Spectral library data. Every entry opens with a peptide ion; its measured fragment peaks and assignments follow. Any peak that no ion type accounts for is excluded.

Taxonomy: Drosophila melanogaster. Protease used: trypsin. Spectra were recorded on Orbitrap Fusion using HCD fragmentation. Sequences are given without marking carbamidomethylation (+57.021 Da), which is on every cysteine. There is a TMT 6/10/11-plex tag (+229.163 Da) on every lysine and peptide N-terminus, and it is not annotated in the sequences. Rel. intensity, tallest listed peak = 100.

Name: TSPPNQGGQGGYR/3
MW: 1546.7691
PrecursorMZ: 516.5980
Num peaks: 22
136.075 12 imm(Y)
158.092 8 y1-NH3
175.118 15 y1
212.102 7 int. PN
230.169 24 intact tag
243.109 4 int. NQ
331.217 15 b1
378.177 4 y3-NH3
390.255 10 a2
400.239 19 b2-H2O
418.249 100 b2
435.197 5 y4-NH3
452.224 21 y4
563.256 7 y5-NH3
580.283 7 y5
637.305 8 y6
694.326 33 y7
698.403 4 a5
726.398 9 b5
805.356 10 y8-NH3
822.383 9 y8
936.426 4 y9
Chance of being right: 99%

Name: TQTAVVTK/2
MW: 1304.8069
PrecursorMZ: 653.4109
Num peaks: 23
230.170 100 intact tag
303.222 10 a1
331.217 26 b1
376.275 37 y1
431.282 8 a2
459.276 20 b2
477.323 33 y2
532.331 6 a3
560.323 22 b3
576.391 34 y3
603.368 7 a4
613.353 5 b4-H2O
631.360 41 b4
644.404 10 parent-H2O++
644.897 5 parent-NH3++
675.460 19 y4
702.432 9 a5
730.429 44 b5
746.496 16 y5
829.497 26 b6
847.544 18 y6
930.549 11 b7
975.604 13 y7
Chance of being right: 99%

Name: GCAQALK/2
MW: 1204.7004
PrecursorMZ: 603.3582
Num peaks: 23
200.103 4 int. AQ
230.169 100 intact tag
259.196 8 a1
287.191 20 b1
360.133 4 int. CAQ
376.275 60 y1
419.227 24 a2
447.222 33 b2
489.359 34 y2
490.264 22 a3
518.259 29 b3
560.396 39 y3
594.842 9 parent-NH3++
618.322 26 a4
646.317 73 b4
671.428 7 y4-NH3
688.454 17 y4
689.359 21 a5
717.354 77 b5
759.491 18 y5
802.443 11 a6
830.438 39 b6
919.521 14 y6
Chance of being right: 99%

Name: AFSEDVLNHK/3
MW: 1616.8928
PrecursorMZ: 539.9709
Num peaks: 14
110.071 35 imm(H)
120.081 5 imm(F)
230.170 100 intact tag
257.171 15 y2++
301.208 6 b1
305.679 4 y3-NH3++
376.275 32 y1
448.275 5 b2
513.334 10 y2
535.307 10 b3
627.377 8 y3
664.349 6 b4
723.430 4 y4-NH3
779.376 37 b5
Chance of being right: 99%

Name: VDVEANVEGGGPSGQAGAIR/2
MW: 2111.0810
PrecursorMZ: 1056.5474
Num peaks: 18
175.119 62 y1
230.170 100 intact tag
301.243 34 a1
329.238 31 b1
444.265 95 b2
543.336 25 b3
672.377 60 b4
743.415 22 b5
857.460 44 b6
1027.528 51 y12
1048.034 22 parent-NH3++
1085.566 18 b8
1156.572 40 y13
1255.636 22 y14
1440.716 49 b13
1569.754 21 y17
1668.833 33 y18
1783.854 20 y19
Chance of being right: 99%